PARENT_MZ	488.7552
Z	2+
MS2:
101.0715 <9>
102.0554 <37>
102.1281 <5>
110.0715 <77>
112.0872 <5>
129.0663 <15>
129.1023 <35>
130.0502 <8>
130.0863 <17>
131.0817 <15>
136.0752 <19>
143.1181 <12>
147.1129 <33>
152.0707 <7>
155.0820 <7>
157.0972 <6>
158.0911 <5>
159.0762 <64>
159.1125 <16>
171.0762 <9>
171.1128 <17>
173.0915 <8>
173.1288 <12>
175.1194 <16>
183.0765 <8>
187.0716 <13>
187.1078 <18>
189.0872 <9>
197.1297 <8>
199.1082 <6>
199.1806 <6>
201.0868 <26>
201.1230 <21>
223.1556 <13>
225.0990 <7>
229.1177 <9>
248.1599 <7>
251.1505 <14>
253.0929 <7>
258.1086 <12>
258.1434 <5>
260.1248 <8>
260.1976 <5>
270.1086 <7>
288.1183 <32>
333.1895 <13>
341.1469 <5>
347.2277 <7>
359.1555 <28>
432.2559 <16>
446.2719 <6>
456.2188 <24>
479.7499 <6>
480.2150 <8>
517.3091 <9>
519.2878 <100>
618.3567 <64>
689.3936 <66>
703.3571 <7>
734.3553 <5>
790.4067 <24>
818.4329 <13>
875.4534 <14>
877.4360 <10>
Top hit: TGEAVSVSAR, confident, 99%
Molecular formula: C39H69N13O16
Cleavages seen: 8 of 9
Species: Danio rerio
Peak assignments: 519.2878: y5, 689.3936: y7, 618.3567: y6, 159.0762: b2, 102.0554: imm(E), 288.1183: b3, 359.1555: b4, 201.0868: internal-EA, 187.1078: internal-VS, 171.1128: internal-AV, 159.1125: internal-VS-28, 432.2559: y4, 175.1194: y1, 131.0817: a2, 875.4534: y9, 818.4329: y8, 187.0716: internal-GE, 333.1895: y3, 143.1181: internal-AV-28, 258.1086: internal-GEA, 260.1248: a3, 183.0765: internal-EA-18, 173.0915: internal-EA-28, 270.1086: b3-18, 479.7499: prec-18^2, 258.1434: internal-AVS, 341.1469: b4-18, 158.0911: y1-17, 112.0872: imm(R-17)

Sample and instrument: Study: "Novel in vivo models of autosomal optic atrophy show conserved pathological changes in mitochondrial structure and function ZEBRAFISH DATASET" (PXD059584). The specimen is from Danio rerio. Proteins were cut into peptides with trypsin. Instrument of acquisition: Q Exactive. Fragment m/z values are singly charged equivalents where a charge could be assigned, and as recorded otherwise.